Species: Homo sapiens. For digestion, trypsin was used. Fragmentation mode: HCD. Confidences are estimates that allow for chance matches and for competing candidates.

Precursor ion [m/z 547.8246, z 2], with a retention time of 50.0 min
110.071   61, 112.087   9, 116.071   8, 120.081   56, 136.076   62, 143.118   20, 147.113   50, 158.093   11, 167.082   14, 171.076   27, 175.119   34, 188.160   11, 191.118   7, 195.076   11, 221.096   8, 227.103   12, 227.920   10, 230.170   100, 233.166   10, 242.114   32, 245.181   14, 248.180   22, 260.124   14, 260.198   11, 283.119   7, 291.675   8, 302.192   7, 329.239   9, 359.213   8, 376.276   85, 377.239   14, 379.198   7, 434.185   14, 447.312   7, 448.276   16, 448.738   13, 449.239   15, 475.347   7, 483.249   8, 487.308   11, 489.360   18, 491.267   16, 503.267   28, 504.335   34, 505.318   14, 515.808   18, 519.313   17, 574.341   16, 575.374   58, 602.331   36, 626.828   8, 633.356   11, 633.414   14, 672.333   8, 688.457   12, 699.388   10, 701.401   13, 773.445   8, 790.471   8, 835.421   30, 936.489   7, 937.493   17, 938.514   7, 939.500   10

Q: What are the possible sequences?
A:
* TSAFIAGAK[+229.1629]: 0.99

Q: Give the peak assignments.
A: [(120.081, "imm. F"), (171.076, "b2-H2O"), (230.170, "cleaved tag"), (242.114, "b3-H2O"), (260.124, "b3"), (376.276, "y1"), (447.312, "y2"), (487.308, "y3-NH3"), (504.335, "y3"), (575.374, "y4"), (688.457, "y5")]

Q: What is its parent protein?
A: Activating signal cointegrator 1 complex subunit 3 (ASCC3, Q8N3C0), residues 415 to 423.

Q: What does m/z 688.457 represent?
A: Peak at m/z 688.457, assigned y5: the last 5 residues (IAGAK), charge 1+.

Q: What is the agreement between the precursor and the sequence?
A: Using the theoretical m/z of 547.8240, one obtains an error of +1.1 ppm.